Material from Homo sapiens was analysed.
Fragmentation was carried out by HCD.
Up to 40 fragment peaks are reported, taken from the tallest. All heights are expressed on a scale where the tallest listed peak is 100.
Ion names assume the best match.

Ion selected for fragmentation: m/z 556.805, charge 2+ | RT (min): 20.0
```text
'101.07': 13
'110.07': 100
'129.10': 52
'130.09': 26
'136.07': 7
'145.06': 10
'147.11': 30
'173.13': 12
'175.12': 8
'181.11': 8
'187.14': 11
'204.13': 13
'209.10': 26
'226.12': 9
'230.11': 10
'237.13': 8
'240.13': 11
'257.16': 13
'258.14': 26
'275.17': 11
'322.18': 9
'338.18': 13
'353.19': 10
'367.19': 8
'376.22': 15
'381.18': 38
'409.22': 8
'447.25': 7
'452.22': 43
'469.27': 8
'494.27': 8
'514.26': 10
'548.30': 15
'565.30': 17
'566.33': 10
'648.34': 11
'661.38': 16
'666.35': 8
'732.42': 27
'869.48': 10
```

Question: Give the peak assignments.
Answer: 147.11 is y1 | 275.17 is y2 | 376.22 is y3 | 447.25 is y4 | 548.30 is y5 | 661.38 is y6 | 732.42 is y7 | 869.48 is y8 | 145.06 is b1 | 381.18 is b3 | 452.22 is b4 | 565.30 is b5 | 666.35 is b6 | 129.10 is y1-H2O | 130.09 is y1-NH3 | 257.16 is y2-H2O | 258.14 is y2-NH3 | 226.12 is b2-H2O | 648.34 is b6-H2O | 353.19 is a3 | 181.11 is int HA-CO | 209.10 is int HA | 230.11 is int TQ | 237.13 is int VH | 322.18 is int HAI | 101.07 is imm(Q) | 110.07 is imm(H)

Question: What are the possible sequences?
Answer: [Carbamyl]-TVHAITATQK (0.99)